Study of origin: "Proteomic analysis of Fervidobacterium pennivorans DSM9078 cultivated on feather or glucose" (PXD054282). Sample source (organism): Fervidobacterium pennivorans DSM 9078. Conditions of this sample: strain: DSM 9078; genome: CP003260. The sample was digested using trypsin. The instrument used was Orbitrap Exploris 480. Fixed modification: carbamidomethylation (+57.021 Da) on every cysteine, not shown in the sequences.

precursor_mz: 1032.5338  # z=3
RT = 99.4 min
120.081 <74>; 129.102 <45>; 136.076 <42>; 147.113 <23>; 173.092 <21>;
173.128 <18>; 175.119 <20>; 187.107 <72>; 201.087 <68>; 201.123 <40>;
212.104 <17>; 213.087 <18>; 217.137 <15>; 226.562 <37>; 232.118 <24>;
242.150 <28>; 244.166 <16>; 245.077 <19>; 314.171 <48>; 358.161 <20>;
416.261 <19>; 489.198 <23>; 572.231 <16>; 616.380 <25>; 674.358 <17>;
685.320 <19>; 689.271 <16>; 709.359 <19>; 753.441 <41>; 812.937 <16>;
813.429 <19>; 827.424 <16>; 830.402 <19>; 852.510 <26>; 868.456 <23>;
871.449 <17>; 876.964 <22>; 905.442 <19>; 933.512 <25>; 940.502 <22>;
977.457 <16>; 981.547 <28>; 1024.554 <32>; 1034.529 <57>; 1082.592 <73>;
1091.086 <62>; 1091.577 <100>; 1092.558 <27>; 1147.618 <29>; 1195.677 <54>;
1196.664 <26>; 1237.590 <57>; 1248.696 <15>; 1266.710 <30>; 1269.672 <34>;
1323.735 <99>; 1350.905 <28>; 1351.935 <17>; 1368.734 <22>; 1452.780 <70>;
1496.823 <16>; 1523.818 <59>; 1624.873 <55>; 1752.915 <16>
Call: AELMDEILPMLDDIKVTLDIHDSDILK, probable, 90%
Elemental formula: C136H227N31O46S2; Calculated mass: 3094.5818 Da; Precursor error: -0.7 ppm; Share of listed intensity explained: 16%; Bonds covered: 9 of 26; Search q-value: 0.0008; Taxon: Fervidobacterium pennivorans; Residues the ladder does not order: A1-E2, M4-I7, L8-I14, T17-D19, H21-L26
Explained peaks: 201.087 b2, 314.171 b3, 129.102 y1-H2O, 1269.672 y11, 1147.618 y20(2+), 147.113 y1, 1368.734 y12, 940.502 y8, 173.092 a2, 1496.823 y13, 827.424 y7